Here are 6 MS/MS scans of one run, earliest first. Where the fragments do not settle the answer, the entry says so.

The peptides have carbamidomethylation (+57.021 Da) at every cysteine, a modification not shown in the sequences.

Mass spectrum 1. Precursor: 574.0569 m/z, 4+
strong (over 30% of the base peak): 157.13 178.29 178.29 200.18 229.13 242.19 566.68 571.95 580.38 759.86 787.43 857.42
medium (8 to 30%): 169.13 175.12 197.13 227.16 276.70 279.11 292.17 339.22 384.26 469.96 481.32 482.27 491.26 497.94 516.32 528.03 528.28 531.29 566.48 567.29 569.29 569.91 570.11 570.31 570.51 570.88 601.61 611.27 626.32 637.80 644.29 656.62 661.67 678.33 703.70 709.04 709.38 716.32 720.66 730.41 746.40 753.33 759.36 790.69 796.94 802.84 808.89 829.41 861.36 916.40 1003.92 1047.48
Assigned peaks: {"716.32": "y7", "829.41": "y8 +I", "1047.48": "y10 +SM", "759.36": "y14(2+)", "808.89": "y15(2+) +V", "857.42": "y16(2+) +P", "571.95": "y16(3+)", "703.70": "y20(3+)", "528.03": "y20(4+)", "384.26": "b4", "481.32": "b5 +P", "580.38": "b6 +V", "339.22": "b7(2+) +P", "157.13": "a2", "528.28": "y20(4+) isotope", "759.86": "y14(2+) isotope"}
Call: ALKAPVPVYAHVSMIN[Ammonia-loss]GDDGKK
Probability correct: 35%

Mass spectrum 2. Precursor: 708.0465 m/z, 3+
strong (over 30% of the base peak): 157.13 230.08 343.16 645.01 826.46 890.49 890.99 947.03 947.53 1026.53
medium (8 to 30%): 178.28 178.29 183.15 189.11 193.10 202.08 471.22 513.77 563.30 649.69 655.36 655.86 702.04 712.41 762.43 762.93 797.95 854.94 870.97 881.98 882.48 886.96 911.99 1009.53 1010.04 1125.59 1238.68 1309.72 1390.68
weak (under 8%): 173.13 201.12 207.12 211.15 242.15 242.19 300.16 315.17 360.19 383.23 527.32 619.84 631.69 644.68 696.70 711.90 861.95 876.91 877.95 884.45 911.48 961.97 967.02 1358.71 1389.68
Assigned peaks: no ion series assigned
Call: none found

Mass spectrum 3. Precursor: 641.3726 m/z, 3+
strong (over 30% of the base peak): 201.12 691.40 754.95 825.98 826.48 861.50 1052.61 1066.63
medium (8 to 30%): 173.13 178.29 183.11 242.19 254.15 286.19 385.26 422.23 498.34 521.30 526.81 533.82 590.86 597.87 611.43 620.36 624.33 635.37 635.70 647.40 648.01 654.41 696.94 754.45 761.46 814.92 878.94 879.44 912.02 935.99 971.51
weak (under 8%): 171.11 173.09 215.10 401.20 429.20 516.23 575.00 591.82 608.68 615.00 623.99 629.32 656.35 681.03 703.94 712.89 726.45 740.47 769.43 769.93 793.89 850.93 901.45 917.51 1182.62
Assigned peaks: no ion series assigned
Call: unidentified

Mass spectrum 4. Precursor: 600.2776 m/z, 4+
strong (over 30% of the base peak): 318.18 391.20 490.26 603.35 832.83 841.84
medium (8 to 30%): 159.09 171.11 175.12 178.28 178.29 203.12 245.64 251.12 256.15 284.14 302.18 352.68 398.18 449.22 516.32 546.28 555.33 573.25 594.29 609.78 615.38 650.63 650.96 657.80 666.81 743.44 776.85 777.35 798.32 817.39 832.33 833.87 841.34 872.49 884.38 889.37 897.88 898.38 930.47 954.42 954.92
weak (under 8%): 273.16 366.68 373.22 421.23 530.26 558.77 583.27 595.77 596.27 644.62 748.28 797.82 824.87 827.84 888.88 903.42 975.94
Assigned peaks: {"175.12": "y1 +R", "391.20": "y3 +SE", "490.26": "y4 +V", "245.64": "y4(2+)", "603.35": "y5 +L", "302.18": "y5(2+)", "609.78": "y10(2+)", "666.81": "y11(2+) +N", "776.85": "y13(2+) +GY", "833.87": "y14(2+) +N", "171.11": "b2 +VA", "318.18": "b3 +F", "449.22": "b4 +M", "546.28": "b5 +P", "903.42": "b8 +WNG", "657.80": "y11-18(2+)", "824.87": "y14-18(2+)", "421.23": "a4", "595.77": "parent-18(4+)", "256.15": "int. PW-28", "284.14": "int. PW", "398.18": "int. PWN", "159.09": "W immonium", "777.35": "y13(2+) isotope"}
Call: VAFMPWNGYNFEDSILVSER, carrying an aluminium ion in place of three protons (+23.958 Da) at an undetermined site
Probability correct: 90%

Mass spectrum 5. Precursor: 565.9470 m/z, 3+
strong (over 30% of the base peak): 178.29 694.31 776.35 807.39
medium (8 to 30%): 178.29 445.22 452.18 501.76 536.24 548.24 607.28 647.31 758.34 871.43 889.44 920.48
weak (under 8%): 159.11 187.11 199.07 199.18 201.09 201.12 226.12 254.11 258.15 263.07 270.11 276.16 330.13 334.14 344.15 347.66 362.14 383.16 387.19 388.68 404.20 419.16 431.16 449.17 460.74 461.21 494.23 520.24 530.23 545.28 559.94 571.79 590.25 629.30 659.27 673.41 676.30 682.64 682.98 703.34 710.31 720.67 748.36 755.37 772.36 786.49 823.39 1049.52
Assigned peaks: {"276.16": "y2 +EK", "536.24": "y4 +ME", "607.28": "y5 +A", "694.31": "y6 +S", "347.66": "y6(2+)", "807.39": "y7 +I", "404.20": "y7(2+)", "920.48": "y8 +L", "460.74": "y8(2+)", "1049.52": "y9 +E", "755.37": "y13(2+)", "187.11": "b2 +SV", "334.14": "b3 +M[Oxidation]", "449.17": "b4 +D", "548.24": "b5 +V", "647.31": "b6 +V", "776.35": "b7 +E", "889.44": "b8 +L", "258.15": "y2-18", "387.19": "y3-18", "590.25": "y5-17", "676.30": "y6-18", "431.16": "b4-18", "530.23": "b5-18", "629.30": "b6-18", "758.34": "b7-18", "871.43": "b8-18", "159.11": "a2", "520.24": "a5", "748.36": "a7", "559.94": "parent-18(3+)", "201.12": "int. IS", "263.07": "int. M[Oxidation]D", "362.14": "int. VM[Oxidation]D", "419.16": "int. SAME", "461.21": "int. VM[Oxidation]DV"}
Call: SVM[Oxidation]DVVELISAMEEK
Probability correct: 99%

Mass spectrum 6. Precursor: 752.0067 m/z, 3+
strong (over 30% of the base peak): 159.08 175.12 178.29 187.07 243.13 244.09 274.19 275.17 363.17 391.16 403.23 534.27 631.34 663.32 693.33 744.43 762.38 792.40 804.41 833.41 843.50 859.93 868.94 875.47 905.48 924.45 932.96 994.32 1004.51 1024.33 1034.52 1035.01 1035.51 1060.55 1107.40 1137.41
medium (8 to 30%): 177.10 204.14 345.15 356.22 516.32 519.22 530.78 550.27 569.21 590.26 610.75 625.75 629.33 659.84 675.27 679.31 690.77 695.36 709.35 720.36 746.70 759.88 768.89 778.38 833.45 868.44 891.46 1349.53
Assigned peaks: {"175.12": "y1 +R", "274.19": "y2 +V", "403.23": "y3 +E", "550.27": "y4 +M[Oxidation]", "693.33": "y5 +E[Methyl]", "792.40": "y6 +V", "905.48": "y7 +L", "1034.52": "y8 +E", "924.45": "y15(2+)", "994.32": "b8", "1107.40": "b9 +L", "1349.53": "b11 +LE", "629.33": "y5-64", "356.22": "int. ELL"}
Call: CDMVDDEELLELVE[Methyl]M[Oxidation]EVR
Probability correct: 85%

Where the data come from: Sample from Escherichia coli. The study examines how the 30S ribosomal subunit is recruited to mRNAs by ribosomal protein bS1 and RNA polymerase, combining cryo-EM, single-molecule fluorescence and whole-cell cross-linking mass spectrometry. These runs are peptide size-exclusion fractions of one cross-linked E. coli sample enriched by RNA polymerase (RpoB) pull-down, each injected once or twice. Whole-cell cross-linking of E. coli, RpoB pull-down, digestion, peptide size-exclusion chromatography fractionation; LC-MS/MS on Orbitrap Fusion Lumos. Recorded for this sample: fraction: peptide SEC fraction 8. The peptides come from proteins digested with trypsin. Instrument used: Orbitrap Fusion Lumos. Fragmentation used: HCD.